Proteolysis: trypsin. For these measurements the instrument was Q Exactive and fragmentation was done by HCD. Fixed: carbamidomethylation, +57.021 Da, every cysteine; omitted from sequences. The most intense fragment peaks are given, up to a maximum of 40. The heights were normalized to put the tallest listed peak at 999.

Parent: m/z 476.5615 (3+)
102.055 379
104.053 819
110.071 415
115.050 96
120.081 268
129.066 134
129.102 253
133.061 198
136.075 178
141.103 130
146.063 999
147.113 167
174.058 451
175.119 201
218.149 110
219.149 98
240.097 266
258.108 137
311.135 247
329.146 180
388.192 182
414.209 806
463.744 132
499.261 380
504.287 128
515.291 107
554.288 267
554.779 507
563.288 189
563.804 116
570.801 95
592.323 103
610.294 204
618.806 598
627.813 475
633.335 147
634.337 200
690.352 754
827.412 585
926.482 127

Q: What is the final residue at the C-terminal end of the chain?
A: Arginine, symbol R.

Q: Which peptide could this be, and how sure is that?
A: (+42.01)-MEQAVHGESK(+114.04)R
Confidence: confident
Alternatives: none in contention

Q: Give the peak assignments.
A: 146.06 a1, 104.05 imm. M, 414.21 y6++, 690.35 y5, 618.81 y10-H2O++, 827.41 y6, 554.78 y9-NH3++, 627.81 y10++, 174.06 b1, 110.07 imm. H, 499.26 y8++, 102.06 imm. E, 554.29 y9-H2O++, 240.10 internal EQ-H2O, 311.14 internal EQA-H2O, 175.12 y1, 563.29 y9++, 329.15 internal EQA, 633.34 y4, 258.11 internal EQ, 463.74 y7++, 504.29 y3, 926.48 y7

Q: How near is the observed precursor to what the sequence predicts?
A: The theoretical value, m/z 476.5614, yields a relative error of +0.3 ppm.